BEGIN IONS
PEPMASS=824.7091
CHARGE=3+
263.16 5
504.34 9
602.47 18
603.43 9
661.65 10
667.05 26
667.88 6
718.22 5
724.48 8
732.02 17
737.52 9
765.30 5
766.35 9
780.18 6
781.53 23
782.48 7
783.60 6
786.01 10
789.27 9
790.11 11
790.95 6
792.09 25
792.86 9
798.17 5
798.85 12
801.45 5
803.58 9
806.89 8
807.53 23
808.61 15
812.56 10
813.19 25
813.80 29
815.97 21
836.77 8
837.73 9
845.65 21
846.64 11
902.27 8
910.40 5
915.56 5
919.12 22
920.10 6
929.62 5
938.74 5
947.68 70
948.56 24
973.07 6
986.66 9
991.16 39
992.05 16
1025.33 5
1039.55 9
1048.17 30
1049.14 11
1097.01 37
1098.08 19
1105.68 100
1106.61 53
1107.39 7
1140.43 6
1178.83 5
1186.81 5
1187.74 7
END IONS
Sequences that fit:
  VYDNSGFQNDEPVPREPM[Oxidation]YAK	0.99
Modifications: oxidation on M18; Mass error: -0.4 ppm; Intensity explained: 42%; Bond coverage: 12 of 20; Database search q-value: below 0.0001; Organism: Magallana gigas
Explained peaks:
1105.68 → y19++
947.68 → y16++
991.16 → y17++
1048.17 → y18++
667.05 → y11++
781.53 → y13++
919.12 → y15++
845.65 → y14++
602.47 → y10++
737.52 → y19+++ or y6-NH3
766.35 → b7-NH3
724.48 → y12++ or b13-H2O++
973.07 → b17++
1140.43 → b10
263.16 → b2
915.56 → b16-H2O++
1025.33 → b9
765.30 → b7-H2O
910.40 → y7

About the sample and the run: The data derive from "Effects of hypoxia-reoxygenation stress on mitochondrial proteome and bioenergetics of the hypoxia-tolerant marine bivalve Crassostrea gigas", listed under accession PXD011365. The origin of the sample is Magallana gigas. Conditions of this sample: material: gill mitochondria; extract: phosphoprotein-enriched mitochondrial proteins. Proteins were cut into peptides with trypsin. Fragments were measured at unit resolution, so match them within 0.5 m/z.